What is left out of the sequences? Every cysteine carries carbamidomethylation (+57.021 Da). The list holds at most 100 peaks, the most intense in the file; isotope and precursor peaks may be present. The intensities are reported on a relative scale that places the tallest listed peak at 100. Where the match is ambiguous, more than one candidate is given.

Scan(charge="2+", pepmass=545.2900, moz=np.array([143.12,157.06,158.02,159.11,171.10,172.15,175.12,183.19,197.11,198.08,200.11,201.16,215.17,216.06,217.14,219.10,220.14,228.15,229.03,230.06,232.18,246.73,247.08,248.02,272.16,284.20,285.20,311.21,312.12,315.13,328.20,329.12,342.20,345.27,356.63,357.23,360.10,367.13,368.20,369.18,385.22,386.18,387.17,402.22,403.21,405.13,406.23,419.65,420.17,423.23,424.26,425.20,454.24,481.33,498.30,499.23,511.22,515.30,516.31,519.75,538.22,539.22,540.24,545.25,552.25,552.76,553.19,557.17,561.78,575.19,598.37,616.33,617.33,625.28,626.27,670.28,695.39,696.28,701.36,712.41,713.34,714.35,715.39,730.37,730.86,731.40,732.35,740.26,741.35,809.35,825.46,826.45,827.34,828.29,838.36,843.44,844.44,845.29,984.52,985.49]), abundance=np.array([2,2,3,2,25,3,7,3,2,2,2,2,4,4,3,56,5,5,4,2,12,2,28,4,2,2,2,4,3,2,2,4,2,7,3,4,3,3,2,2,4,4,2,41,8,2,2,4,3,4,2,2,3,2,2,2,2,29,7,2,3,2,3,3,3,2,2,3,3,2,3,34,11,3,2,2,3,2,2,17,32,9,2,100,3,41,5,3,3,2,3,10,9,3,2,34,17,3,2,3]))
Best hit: DMINTLGIGR, probability 0.99
Modifications: none; Error: +0.6 ppm; Matched intensity: 65%; Cleavages seen: 8 of 9; Source protein: Phosphonate ABC transporter, periplasmic phosphonate-binding protein (Tery_4993, Q10V17); Precursor neutral mass: 1088.565 Da
Fragment annotation: 730.37 y7, 219.10 a2, 402.22 y4, 616.33 y6, 843.44 y8, 713.34 y7-NH3, 515.30 y5, 247.08 b2, 844.44 y8 iso1, 712.41 y7-H2O, 232.18 y2, 617.33 y6 iso1, 826.45 y8-NH3, 714.35 y7-NH3 iso1, 403.21 y4 iso1, 175.12 y1, 516.31 y5 iso1, 345.27 y3, 385.22 y4-NH3, 825.46 y8-H2O, 158.02 y1-NH3, 360.10 b3, 598.37 y6-H2O, 557.17 b5-H2O, 498.30 y5-NH3, 575.19 b5, 328.20 y3-NH3

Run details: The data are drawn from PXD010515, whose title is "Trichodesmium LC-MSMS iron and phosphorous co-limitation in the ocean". Sample source (organism): Trichodesmium erythraeum IMS101. Experimental condition: strain: IMS101. Proteins were cut into peptides with trypsin. The mass spectrometer was Orbitrap Fusion. Fragment tolerance: 0.5 m/z.